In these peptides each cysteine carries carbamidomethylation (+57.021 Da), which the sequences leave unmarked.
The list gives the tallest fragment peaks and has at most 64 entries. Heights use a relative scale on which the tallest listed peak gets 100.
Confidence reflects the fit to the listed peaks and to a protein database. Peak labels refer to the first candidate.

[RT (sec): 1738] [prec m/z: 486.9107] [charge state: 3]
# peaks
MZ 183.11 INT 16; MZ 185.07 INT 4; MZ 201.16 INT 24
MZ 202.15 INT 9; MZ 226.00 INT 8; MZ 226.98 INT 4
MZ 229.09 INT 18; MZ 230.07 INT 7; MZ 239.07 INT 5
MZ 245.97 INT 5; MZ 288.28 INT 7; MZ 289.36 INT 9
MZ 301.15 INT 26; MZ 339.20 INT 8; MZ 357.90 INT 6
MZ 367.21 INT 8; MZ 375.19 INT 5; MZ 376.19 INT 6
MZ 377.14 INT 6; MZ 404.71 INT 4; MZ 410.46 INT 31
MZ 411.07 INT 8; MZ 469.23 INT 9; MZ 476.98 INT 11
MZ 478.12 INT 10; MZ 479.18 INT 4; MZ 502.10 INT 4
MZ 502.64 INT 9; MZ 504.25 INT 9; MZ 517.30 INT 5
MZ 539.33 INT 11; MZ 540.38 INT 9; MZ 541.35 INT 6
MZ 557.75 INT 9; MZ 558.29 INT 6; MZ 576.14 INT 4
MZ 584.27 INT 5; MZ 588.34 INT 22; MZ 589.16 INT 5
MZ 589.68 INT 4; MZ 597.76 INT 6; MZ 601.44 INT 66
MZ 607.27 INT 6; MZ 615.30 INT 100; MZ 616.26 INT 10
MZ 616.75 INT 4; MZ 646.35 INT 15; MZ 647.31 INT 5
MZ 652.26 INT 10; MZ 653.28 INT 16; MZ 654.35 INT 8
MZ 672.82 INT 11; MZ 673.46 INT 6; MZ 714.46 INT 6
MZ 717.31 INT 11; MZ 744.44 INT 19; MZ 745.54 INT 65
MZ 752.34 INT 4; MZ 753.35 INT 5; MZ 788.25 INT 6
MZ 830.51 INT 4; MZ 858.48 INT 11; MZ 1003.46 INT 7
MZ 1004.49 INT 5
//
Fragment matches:
mz,ion
375.19,y3 +EAR
504.25,y4 +E
601.44,y5 +P
301.15,y5^2+
714.46,y6 +L
357.90,y6^2+
672.82,y12^2+
646.35,b6
745.54,b7 +V
858.48,b8 +L
647.31,b6 isotope
Candidate peptides:
- DRTESGVLPEEAR (prob. 99%)
Chemical formula: C59H99N19O24; Calculated mass: 1457.7110 Da; Matched intensity: 29%; Backbone bonds with an ion: 6 of 12; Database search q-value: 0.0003; Source protein: ATP-dependent RNA helicase DDX24 (Ddx24, Q9ESV0); Protein's organism: Mus musculus; Precursor neutral mass: 1457.710 Da; Stretches of unproven order: R2-G6, E11-R13

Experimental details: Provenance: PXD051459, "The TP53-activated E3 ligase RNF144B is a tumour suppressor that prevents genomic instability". In terms of species, the sample is from Mus musculus. The study asks which proteins the TP53 target E3 ubiquitin ligase RNF144B controls during suppression of transformation. Oncogene-expressing (E1A and HRas G12V) mouse embryonic fibroblasts carrying a control shRNA against Renilla luciferase or an shRNA against Rnf144b were compared by label-free steady-state proteomics in three biological replicates each. Experimental condition: material: oncogene-expressing (E1A, HRas G12V) mouse embryonic fibroblasts; genotype: control shRNA (Renilla); medium: DMEM with 10% FBS. Proteins were subjected to digestion with trypsin. Instrument used: Orbitrap Eclipse. Fragmentation used: HCD. Fragments were measured at unit resolution, so match them within 0.5 m/z.